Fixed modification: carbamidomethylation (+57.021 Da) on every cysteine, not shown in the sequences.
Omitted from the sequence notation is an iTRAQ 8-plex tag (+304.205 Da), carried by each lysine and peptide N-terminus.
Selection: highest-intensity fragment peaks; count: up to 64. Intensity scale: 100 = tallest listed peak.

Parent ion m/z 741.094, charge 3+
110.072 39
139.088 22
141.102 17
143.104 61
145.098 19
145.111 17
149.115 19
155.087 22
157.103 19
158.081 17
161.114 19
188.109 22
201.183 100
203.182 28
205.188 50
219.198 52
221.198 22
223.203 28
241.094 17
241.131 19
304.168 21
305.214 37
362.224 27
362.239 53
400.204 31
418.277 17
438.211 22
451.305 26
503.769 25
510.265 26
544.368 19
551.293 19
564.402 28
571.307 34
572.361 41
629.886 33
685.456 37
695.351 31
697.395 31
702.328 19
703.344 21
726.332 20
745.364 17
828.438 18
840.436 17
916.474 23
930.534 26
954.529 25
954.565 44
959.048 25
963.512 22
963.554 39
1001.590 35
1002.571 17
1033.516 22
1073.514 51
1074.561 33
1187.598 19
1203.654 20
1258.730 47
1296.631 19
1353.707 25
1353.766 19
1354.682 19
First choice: GPLLYDTRPPQDLK
Chance of being right: 90%
Runners-up: n/a
Monoisotopic mass: 2220.2728 Da; Backbone bonds with an ion: 6 of 13; Source protein: B3/B4 tRNA-binding domain-containing protein (LRRC47, A0ABI8AMI9); Taxon: Felis catus
Matched peaks: 305.214 (whole tag), 362.239 (b1), 544.368 (a3), 564.402 (y2), 572.361 (b3), 629.886 (y8²⁺), 685.456 (b4), 930.534 (y13²⁺), 963.554 (b6), 1001.590 (y6), 1203.654 (b8-NH3), 1258.730 (y8)

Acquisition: The sample under study is from Felis catus. Experimental condition: time: 7 days post-infection. The enzyme used for digestion was trypsin. Measurements were performed with TripleTOF 5600 as the instrument.